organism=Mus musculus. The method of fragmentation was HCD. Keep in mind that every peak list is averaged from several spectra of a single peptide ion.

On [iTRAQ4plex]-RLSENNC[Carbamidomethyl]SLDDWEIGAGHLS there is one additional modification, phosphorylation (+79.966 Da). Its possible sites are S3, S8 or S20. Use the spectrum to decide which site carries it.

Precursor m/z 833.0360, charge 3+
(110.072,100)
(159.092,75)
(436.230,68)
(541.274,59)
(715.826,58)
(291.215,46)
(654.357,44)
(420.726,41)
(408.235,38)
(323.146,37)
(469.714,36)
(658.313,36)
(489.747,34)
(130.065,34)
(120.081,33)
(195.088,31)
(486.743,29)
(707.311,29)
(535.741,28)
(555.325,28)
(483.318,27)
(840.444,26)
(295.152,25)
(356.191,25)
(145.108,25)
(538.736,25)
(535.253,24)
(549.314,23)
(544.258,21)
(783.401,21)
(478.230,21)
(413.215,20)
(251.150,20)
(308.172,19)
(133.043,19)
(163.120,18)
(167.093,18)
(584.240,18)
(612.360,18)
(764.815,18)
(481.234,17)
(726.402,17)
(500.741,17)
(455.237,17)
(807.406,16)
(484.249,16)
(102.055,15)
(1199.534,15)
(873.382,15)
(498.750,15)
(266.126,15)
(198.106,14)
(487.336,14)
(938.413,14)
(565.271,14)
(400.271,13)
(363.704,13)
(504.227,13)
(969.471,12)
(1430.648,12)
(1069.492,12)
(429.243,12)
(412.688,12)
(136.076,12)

Ion(s) b5^2 at 412.688, b6^2 at 469.714 and b6 at 938.413: match for S3, no match for S8. Checked against b6^2 at 469.714, y6 at 541.274 and y7 at 654.357: S3 fits, no fit for S20. The peptide is [iTRAQ4plex]-RLS[Phospho]ENNC[Carbamidomethyl]SLDDWEIGAGHLS, with the modification on S3.

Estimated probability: 99%
Annotated peaks:
  110.072 imm. H
  159.092 imm. W
  541.274 y6
  715.826 b11-H3PO4^2
  654.357 y7
  420.726 b6-H3PO4^2
  323.146 GAGH internal
  469.714 b6^2
  658.313 b10-H3PO4^2
  195.088 GH internal
  707.311 b10^2
  483.318 b3-H3PO4
  840.444 b6-H3PO4
  356.191 y3
  145.108 whole tag
  544.258 b8-H3PO4^2
  783.401 y8
  413.215 y4
  251.150 HL internal
  308.172 GHL internal
  133.043 imm. C(cam)
  167.093 GH-CO internal
  584.240 b8-H2O^2
  612.360 b4-H3PO4
  764.815 b11^2
  726.402 b5-H3PO4
  500.741 b7-H3PO4^2
  484.249 y5
  102.055 imm. E
  1199.534 y11
  873.382 b13-H3PO4^2
  266.126 AGH internal
  198.106 y4-H2O^2
  938.413 b6
  363.704 b5-H3PO4^2
  969.471 y9
  1430.648 b11-H3PO4
  412.688 b5^2